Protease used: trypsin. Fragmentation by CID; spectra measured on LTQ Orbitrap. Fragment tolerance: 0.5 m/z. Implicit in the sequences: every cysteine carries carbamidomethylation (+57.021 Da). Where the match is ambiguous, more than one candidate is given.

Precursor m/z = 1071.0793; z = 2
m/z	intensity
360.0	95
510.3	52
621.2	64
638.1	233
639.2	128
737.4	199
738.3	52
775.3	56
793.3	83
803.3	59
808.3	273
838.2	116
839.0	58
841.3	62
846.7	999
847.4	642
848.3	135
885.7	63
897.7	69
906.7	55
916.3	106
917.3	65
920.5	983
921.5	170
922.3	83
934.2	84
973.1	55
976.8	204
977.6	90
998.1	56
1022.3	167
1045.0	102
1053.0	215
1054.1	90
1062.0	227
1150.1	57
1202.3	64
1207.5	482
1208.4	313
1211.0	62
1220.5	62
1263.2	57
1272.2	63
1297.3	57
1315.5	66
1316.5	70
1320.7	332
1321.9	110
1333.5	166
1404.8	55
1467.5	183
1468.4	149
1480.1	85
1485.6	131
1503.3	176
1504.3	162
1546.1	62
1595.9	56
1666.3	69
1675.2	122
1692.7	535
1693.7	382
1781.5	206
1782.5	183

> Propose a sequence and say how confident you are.
STIFPQFIGQTIAVYDGRK, probability 0.99

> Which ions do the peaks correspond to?
- 360.0: y3
- 621.2: y5-NH3
- 638.1: y5
- 639.2: y5+i
- 737.4: y6
- 738.3: y6+i
- 793.3: a7
- 803.3: b7-H2O
- 808.3: y7
- 846.7: y15^2
- 916.3: b8-H2O
- 920.5: y16^2
- 934.2: b8
- 976.8: y17^2
- 998.1: b18^2
- 1022.3: y9
- 1062.0: p-H2O^2
- 1202.3: b11-H2O
- 1207.5: y11
- 1208.4: y11+i
- 1220.5: b11
- 1315.5: b12-H2O
- 1316.5: b12-NH3
- 1320.7: y12
- 1321.9: y12+i
- 1333.5: b12
- 1404.8: b13
- 1467.5: y13
- 1468.4: y13+i
- 1485.6: b14-H2O
- 1595.9: y14
- 1692.7: y15
- 1693.7: y15+i

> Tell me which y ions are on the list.
y3, y5, y6, y7, y9, y11, y12, y13, y14, y15, y16 and y17.